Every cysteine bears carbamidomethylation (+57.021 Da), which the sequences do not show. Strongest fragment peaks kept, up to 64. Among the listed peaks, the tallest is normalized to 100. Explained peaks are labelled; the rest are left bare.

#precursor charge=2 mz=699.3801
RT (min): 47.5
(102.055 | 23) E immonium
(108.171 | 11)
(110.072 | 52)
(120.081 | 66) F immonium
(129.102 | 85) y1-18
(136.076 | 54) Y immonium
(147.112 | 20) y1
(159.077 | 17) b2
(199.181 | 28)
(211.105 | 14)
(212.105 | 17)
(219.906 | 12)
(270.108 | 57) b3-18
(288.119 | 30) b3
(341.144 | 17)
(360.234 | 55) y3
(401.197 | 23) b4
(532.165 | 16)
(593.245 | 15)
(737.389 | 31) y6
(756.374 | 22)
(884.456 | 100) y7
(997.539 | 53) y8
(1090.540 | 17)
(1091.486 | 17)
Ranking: {"ASELLFYVN[Deamidated]GRK": 0.99}
Modified residues: deamidation on N9
Chemical formula: C64H100N16O19
Calculated monoisotopic mass: 1396.7351 Da
Explained intensity: 72%
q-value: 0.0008
Protein: Aldehyde oxidase (AOX1, Q06278)
Position in protein: 4-15
Organism: Homo sapiens
Measured neutral mass: 1396.746 Da

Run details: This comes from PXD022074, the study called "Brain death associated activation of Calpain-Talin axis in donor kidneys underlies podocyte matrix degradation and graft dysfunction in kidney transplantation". Taxon: Homo sapiens. Sample conditions: run type: fraction series; material: kidney cortex biopsy, pooled; fraction: gel slice 06. Digestion protease: trypsin. Instrument of acquisition: Q Exactive HF.